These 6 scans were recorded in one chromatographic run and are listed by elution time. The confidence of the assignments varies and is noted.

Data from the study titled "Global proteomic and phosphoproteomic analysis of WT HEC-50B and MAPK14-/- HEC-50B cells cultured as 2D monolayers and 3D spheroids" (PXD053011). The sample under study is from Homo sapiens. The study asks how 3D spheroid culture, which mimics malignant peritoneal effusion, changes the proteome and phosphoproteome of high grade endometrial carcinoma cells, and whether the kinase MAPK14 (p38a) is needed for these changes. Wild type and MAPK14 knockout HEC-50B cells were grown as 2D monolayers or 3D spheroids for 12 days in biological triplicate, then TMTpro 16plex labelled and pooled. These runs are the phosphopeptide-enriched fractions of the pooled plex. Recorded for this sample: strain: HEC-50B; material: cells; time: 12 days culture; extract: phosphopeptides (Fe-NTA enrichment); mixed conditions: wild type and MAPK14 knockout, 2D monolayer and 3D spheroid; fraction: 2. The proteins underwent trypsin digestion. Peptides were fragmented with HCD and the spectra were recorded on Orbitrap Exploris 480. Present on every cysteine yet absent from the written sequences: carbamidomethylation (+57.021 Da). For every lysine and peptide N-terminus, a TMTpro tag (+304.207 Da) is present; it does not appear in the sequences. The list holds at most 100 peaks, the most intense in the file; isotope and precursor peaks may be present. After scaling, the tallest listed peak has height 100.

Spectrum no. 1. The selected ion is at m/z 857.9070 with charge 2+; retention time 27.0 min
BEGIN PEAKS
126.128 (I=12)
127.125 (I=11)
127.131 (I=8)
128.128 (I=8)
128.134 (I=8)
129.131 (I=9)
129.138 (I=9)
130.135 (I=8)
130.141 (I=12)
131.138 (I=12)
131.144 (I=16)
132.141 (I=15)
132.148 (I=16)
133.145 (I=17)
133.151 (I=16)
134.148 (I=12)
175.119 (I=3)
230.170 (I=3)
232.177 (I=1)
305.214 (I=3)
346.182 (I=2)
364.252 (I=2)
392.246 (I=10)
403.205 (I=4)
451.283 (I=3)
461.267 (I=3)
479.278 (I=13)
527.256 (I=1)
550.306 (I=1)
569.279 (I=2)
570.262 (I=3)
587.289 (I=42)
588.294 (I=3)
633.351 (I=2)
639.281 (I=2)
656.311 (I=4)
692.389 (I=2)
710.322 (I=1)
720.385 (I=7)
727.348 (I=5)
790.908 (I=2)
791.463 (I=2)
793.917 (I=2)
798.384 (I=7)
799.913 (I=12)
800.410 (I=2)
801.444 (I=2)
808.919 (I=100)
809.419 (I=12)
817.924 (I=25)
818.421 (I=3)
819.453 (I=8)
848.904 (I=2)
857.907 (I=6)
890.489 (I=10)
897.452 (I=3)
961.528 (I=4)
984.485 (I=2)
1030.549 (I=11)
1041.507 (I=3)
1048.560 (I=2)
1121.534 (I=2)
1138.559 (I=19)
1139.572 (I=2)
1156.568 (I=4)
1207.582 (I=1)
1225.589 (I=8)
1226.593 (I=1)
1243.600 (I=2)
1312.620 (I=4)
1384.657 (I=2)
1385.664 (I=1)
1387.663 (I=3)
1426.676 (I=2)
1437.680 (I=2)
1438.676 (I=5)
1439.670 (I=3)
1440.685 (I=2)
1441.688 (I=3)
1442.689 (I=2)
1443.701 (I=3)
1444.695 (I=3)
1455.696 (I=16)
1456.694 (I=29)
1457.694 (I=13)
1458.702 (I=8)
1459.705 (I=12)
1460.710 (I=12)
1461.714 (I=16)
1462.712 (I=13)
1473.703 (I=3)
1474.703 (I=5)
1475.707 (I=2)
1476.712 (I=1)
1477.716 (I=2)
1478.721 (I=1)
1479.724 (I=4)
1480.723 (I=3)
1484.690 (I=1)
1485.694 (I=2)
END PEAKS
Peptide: SSPGSVAAS[Phospho]PSGGGGR
Certainty: strong
Other possibilities: SSPGSVAASPS[Phospho]GGGGR (very weak)
Same sequence; the site is what is uncertain.
Annotation (first sequence):
y1+: 175.12
y4+: 346.18
y5+: 403.21
y7+: 587.29
b1+: 392.25
b2+: 479.28
b4+: 633.35
b5+: 720.39
b6+: 819.45
b7+: 890.49
b8+: 961.53
b11+: 1312.62
y7-H2O+: 569.28
y7-NH3+: 570.26
y8-H3PO4+: 656.31
y9-H3PO4+: 727.35
y10-H3PO4+: 798.38
y11-H3PO4+: 897.45
y12-H3PO4+: 984.49
y13-H3PO4+: 1041.51
y14-H3PO4+: 1138.56
b2-H2O+: 461.27
b6-H2O+: 801.44
b9-H3PO4+: 1030.55
a1+: 364.25
a2+: 451.28
a5+: 692.39
a6+: 791.46
precursor-H3PO4++: 808.92
precursor-H2O++: 848.90
precursor++: 857.91
whole tag: 305.21
tag reporter: 126.13
tag reporter: 127.13
tag reporter: 127.13
tag reporter: 128.13
tag reporter: 128.13
tag reporter: 129.13
tag reporter: 129.14
tag reporter: 130.14
tag reporter: 130.14
tag reporter: 131.14
tag reporter: 131.14
tag reporter: 132.14
tag reporter: 132.15
tag reporter: 133.15
tag reporter: 133.15
tag reporter: 134.15
y7+ isotope: 588.29
precursor-H3PO4++ isotope: 809.42
y14-H3PO4+ isotope: 1139.57

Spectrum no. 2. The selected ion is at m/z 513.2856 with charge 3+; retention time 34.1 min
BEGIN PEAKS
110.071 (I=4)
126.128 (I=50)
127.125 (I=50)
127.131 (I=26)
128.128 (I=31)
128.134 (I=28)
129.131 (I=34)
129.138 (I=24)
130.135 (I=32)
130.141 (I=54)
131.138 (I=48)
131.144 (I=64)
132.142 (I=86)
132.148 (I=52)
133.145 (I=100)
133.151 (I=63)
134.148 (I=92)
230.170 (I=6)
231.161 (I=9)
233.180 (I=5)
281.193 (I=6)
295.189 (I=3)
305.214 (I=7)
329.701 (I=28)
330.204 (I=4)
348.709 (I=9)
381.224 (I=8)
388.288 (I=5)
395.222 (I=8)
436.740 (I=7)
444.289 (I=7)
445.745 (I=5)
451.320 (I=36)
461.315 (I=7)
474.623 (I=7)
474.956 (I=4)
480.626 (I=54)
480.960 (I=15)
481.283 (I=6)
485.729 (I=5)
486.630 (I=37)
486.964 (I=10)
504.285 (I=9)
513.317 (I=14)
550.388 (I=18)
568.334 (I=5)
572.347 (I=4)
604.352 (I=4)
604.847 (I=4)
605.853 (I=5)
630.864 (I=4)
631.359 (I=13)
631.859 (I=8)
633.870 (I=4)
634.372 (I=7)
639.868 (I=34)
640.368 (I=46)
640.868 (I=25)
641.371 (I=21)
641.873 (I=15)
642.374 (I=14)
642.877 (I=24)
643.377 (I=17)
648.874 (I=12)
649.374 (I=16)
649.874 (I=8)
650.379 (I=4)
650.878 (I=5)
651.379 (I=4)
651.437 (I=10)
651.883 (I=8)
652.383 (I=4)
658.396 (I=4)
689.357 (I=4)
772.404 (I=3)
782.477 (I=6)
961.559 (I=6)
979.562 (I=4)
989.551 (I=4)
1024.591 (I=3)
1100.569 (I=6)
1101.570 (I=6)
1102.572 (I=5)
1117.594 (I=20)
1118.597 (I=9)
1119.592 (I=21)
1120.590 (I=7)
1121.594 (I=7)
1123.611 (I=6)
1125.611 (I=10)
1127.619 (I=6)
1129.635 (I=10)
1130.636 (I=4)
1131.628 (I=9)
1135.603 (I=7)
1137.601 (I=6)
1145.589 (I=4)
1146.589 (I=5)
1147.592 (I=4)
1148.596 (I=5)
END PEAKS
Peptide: RQS[Phospho]MTVK
Certainty: very strong
Annotation:
y1+: 451.32
y2+: 550.39
y3+: 651.44
y4+: 782.48
b1+: 461.32
b1++: 231.16
b2++: 295.19
y6-H3PO4+: 979.56
b2-NH3+: 572.35
b3-H3PO4+: 658.40
b3-H3PO4++: 329.70
b4-H3PO4++: 395.22
b5-H3PO4++: 445.75
b5-H2O++: 485.73
b6-H3PO4+: 989.55
precursor-H3PO4+++: 480.63
whole tag: 305.21
tag reporter: 126.13
tag reporter: 127.13
tag reporter: 127.13
tag reporter: 128.13
tag reporter: 128.13
tag reporter: 129.13
tag reporter: 129.14
tag reporter: 130.14
tag reporter: 130.14
tag reporter: 131.14
tag reporter: 131.14
tag reporter: 132.14
tag reporter: 132.15
tag reporter: 133.15
tag reporter: 133.15
tag reporter: 134.15
b3-H3PO4++ isotope: 330.20
precursor-H3PO4+++ isotope: 480.96

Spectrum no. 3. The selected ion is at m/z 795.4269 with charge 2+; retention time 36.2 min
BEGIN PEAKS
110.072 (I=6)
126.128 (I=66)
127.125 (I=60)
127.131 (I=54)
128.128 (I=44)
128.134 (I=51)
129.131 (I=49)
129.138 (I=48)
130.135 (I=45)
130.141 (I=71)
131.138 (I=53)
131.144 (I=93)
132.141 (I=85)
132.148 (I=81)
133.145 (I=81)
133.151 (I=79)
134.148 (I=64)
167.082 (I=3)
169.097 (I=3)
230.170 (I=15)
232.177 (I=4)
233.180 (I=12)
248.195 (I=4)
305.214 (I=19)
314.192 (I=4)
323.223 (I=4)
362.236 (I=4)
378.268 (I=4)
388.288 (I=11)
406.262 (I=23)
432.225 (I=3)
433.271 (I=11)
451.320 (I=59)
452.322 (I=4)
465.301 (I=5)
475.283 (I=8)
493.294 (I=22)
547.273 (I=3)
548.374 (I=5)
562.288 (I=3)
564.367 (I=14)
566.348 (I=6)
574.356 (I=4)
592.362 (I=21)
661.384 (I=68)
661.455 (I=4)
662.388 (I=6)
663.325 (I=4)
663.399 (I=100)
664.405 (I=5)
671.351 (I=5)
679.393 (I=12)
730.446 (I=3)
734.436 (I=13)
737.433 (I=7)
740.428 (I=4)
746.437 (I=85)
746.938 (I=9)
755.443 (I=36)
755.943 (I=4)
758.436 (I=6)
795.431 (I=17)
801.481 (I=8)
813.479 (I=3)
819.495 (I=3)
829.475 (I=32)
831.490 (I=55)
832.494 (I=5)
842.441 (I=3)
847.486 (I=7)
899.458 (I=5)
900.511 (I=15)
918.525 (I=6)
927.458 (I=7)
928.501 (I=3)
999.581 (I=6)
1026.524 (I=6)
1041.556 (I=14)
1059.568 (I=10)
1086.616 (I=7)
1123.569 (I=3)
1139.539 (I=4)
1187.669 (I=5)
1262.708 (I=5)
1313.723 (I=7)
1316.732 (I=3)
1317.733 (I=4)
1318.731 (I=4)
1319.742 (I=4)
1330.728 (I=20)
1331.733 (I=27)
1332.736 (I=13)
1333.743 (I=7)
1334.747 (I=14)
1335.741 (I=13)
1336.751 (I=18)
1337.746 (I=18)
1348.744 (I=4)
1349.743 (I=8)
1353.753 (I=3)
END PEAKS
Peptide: TSVS[Phospho]PAPDK
Certainty: very strong
Annotation:
y1+: 451.32
y2+: 566.35
y3+: 663.40
y4+: 734.44
y5+: 831.49
b1+: 406.26
b2+: 493.29
b3+: 592.36
b6+: 927.46
b8+: 1139.54
y5-H2O+: 813.48
y6-H3PO4+: 900.51
y7-H3PO4+: 999.58
y8-H3PO4+: 1086.62
b2-H2O+: 475.28
b3-H2O+: 574.36
b4-H3PO4+: 661.38
b5-H3PO4+: 758.44
b6-H3PO4+: 829.48
b8-H3PO4+: 1041.56
a1+: 378.27
a2+: 465.30
a3+: 564.37
a6+: 899.46
precursor-H3PO4++: 746.44
int. PA: 169.10
whole tag: 305.21
tag reporter: 126.13
tag reporter: 127.13
tag reporter: 127.13
tag reporter: 128.13
tag reporter: 128.13
tag reporter: 129.13
tag reporter: 129.14
tag reporter: 130.14
tag reporter: 130.14
tag reporter: 131.14
tag reporter: 131.14
tag reporter: 132.14
tag reporter: 132.15
tag reporter: 133.15
tag reporter: 133.15
tag reporter: 134.15
y1+ isotope: 452.32
b4-H3PO4+ isotope: 662.39
y3+ isotope: 664.41
precursor-H3PO4++ isotope: 746.94
y5+ isotope: 832.49

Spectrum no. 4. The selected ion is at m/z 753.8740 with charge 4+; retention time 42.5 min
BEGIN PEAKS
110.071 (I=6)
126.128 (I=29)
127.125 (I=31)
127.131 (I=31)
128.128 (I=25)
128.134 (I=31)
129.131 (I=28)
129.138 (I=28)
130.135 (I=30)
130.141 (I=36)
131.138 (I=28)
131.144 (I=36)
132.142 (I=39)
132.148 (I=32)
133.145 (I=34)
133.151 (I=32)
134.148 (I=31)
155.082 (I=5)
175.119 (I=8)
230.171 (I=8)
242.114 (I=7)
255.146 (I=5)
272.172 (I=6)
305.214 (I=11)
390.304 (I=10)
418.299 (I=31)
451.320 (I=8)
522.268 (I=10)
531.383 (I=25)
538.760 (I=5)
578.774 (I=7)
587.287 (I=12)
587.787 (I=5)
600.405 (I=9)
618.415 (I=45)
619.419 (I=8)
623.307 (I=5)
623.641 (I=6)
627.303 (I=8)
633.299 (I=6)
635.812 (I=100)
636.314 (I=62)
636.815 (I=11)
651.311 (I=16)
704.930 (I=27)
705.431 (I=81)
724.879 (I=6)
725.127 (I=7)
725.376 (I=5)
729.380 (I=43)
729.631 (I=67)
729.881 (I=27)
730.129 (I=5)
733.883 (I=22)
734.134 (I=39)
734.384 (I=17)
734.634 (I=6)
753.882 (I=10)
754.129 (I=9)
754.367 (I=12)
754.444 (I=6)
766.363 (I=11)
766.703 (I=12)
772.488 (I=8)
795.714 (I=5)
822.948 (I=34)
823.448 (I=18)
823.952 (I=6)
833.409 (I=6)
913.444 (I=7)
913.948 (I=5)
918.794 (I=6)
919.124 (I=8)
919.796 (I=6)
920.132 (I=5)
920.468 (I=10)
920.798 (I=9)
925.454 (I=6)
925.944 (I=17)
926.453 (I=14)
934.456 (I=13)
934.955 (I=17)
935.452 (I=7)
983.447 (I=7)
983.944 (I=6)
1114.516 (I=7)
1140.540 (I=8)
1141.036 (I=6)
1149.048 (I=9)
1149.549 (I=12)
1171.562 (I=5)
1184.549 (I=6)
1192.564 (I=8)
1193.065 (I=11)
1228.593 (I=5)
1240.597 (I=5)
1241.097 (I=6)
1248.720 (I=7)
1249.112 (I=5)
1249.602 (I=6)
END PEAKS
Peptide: IISPGSSTPSSTRS[Phospho]PPPGRDESYPR
Certainty: very strong
Annotation:
y1+: 175.12
y2+: 272.17
y4+: 522.27
y5+: 651.31
y9++: 538.76
y10++: 587.29
y11++: 635.81
y17++: 983.45
b1+: 418.30
b2+: 531.38
b3+: 618.42
b5+: 772.49
b15++: 920.47
y2-NH3+: 255.15
y5-H2O+: 633.30
y10-NH3++: 578.77
y11-NH3++: 627.30
y17-H3PO4++: 934.46
y22-H3PO4++: 1149.05
y23-H3PO4++: 1192.56
y24-H3PO4++: 1249.11
b3-H2O+: 600.41
b14-H3PO4++: 822.95
a1+: 390.30
precursor-H3PO4++++: 729.38
int. PG: 155.08
int. SPG: 242.11
whole tag: 305.21
tag reporter: 126.13
tag reporter: 127.13
tag reporter: 127.13
tag reporter: 128.13
tag reporter: 128.13
tag reporter: 129.13
tag reporter: 129.14
tag reporter: 130.14
tag reporter: 130.14
tag reporter: 131.14
tag reporter: 131.14
tag reporter: 132.14
tag reporter: 132.15
tag reporter: 133.15
tag reporter: 133.15
tag reporter: 134.15
y10++ isotope: 587.79
b3+ isotope: 619.42
y11++ isotope: 636.31
y11++ 2nd isotope: 636.82
precursor-H3PO4++++ isotope: 729.63
precursor-H3PO4++++ 2nd isotope: 729.88
precursor-H3PO4++++ 3rd isotope: 730.13
b14-H3PO4++ isotope: 823.45
b14-H3PO4++ 2nd isotope: 823.95
y17-H3PO4++ isotope: 934.96
y17-H3PO4++ 2nd isotope: 935.45
y17++ isotope: 983.94
y22-H3PO4++ isotope: 1149.55
y23-H3PO4++ isotope: 1193.07

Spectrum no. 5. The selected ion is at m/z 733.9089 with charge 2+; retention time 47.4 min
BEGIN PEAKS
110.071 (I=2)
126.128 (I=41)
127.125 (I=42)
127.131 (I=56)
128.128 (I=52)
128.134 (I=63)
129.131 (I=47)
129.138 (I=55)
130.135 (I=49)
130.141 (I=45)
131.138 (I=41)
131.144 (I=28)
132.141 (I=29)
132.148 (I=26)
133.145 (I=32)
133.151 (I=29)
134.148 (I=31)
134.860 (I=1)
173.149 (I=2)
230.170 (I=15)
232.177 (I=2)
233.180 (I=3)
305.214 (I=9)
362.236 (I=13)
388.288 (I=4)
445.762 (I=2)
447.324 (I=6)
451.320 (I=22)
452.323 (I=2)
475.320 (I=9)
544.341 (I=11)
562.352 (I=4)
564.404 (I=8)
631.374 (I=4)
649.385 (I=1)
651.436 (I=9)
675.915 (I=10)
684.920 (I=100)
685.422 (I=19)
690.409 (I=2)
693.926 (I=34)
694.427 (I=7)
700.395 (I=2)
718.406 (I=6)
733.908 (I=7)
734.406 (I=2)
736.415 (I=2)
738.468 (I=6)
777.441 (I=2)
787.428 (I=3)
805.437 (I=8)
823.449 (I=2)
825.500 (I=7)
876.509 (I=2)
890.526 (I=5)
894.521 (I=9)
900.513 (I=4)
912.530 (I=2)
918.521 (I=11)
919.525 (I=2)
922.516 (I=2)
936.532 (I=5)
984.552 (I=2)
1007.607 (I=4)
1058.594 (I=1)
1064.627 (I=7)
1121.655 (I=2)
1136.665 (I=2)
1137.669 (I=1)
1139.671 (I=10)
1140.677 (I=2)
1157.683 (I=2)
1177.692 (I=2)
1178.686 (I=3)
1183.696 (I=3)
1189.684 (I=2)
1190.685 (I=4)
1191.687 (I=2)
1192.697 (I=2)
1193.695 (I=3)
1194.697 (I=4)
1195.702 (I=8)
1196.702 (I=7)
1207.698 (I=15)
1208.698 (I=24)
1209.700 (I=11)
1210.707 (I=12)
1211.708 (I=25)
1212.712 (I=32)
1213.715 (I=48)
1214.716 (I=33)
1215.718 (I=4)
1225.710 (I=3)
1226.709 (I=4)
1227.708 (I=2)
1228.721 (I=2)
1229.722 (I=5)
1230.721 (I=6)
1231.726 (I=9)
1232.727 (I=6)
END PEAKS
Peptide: GIS[Phospho]SSSLK
Certainty: moderate
Other possibilities: GISS[Phospho]SSLK (very weak); GISSS[Phospho]SLK (very weak)
Same sequence; the site is what is uncertain.
Annotation (first sequence):
y1+: 451.32
y2+: 564.40
y3+: 651.44
y4+: 738.47
y5+: 825.50
b1+: 362.24
b2+: 475.32
y6-H3PO4+: 894.52
y7-H3PO4+: 1007.61
b3-H3PO4+: 544.34
b4-H3PO4+: 631.37
b5-H3PO4+: 718.41
b6-H3PO4+: 805.44
b7-H3PO4+: 918.52
a2+: 447.32
precursor-H3PO4++: 684.92
precursor++: 733.91
whole tag: 305.21
tag reporter: 126.13
tag reporter: 127.13
tag reporter: 127.13
tag reporter: 128.13
tag reporter: 128.13
tag reporter: 129.13
tag reporter: 129.14
tag reporter: 130.14
tag reporter: 130.14
tag reporter: 131.14
tag reporter: 131.14
tag reporter: 132.14
tag reporter: 132.15
tag reporter: 133.15
tag reporter: 133.15
tag reporter: 134.15
y1+ isotope: 452.32
precursor-H3PO4++ isotope: 685.42
precursor++ isotope: 734.41
b7-H3PO4+ isotope: 919.53

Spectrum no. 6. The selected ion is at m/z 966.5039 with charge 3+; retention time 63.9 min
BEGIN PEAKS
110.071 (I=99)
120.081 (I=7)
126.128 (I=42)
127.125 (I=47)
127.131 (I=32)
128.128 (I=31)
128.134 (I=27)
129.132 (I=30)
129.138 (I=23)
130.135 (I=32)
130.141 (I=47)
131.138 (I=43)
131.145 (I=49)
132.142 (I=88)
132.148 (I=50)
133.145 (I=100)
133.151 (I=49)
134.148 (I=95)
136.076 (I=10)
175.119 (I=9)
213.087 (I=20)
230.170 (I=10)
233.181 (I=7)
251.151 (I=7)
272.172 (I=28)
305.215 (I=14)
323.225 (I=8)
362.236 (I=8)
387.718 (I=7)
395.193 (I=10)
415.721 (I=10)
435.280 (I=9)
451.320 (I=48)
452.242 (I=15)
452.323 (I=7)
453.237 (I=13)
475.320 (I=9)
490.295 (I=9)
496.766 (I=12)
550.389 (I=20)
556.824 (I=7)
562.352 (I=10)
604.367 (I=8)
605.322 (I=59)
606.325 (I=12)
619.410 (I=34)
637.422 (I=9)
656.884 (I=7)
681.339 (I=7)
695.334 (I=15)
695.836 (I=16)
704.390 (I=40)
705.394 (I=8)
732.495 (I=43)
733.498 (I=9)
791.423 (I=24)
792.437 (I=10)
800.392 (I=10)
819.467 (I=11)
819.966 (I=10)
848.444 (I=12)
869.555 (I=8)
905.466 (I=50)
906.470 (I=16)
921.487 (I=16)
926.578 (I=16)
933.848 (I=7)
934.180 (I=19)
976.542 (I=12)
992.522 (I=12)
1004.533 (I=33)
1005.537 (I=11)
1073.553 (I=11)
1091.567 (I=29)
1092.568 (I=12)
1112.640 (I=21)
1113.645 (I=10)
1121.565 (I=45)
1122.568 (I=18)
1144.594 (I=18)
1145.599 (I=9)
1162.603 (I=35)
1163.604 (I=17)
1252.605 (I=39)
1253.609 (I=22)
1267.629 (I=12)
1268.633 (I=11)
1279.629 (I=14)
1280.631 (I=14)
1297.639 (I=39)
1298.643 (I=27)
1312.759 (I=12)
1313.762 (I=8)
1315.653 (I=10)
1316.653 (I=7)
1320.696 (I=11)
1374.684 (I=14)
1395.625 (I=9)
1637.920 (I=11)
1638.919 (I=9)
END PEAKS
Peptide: GGADVSGGVSAPDISLGEGHLS[Phospho]VK
Certainty: very strong
Annotation:
y1+: 451.32
y2+: 550.39
b1+: 362.24
b3+: 490.30
b4+: 605.32
b5+: 704.39
b6+: 791.42
b7+: 848.44
b8+: 905.47
b9+: 1004.53
b10+: 1091.57
b11+: 1162.60
b13+: 1374.68
y3-H3PO4+: 619.41
y4-H3PO4+: 732.50
y5-H3PO4+: 869.56
y5-H3PO4++: 435.28
y6-H3PO4+: 926.58
y8-H3PO4+: 1112.64
y8-H3PO4++: 556.82
y10-H3PO4+: 1312.76
y10-H3PO4++: 656.88
y13-H3PO4+: 1637.92
y13-H3PO4++: 819.47
y17-H3PO4++: 976.54
b10-H2O+: 1073.55
b11-H2O+: 1144.59
precursor-H3PO4+++: 933.85
int. PD: 213.09
int. HL: 251.15
imm(H): 110.07
whole tag: 305.22
tag reporter: 126.13
tag reporter: 127.13
tag reporter: 127.13
tag reporter: 128.13
tag reporter: 128.13
tag reporter: 129.13
tag reporter: 129.14
tag reporter: 130.14
tag reporter: 130.14
tag reporter: 131.14
tag reporter: 131.15
tag reporter: 132.14
tag reporter: 132.15
tag reporter: 133.15
tag reporter: 133.15
tag reporter: 134.15
y1+ isotope: 452.32
b4+ isotope: 606.33
b5+ isotope: 705.39
y4-H3PO4+ isotope: 733.50
y13-H3PO4++ isotope: 819.97
b8+ isotope: 906.47
precursor-H3PO4+++ isotope: 934.18
b9+ isotope: 1005.54
b10+ isotope: 1092.57
y8-H3PO4+ isotope: 1113.65
b11-H2O+ isotope: 1145.60
b11+ isotope: 1163.60
y10-H3PO4+ isotope: 1313.76
y13-H3PO4+ isotope: 1638.92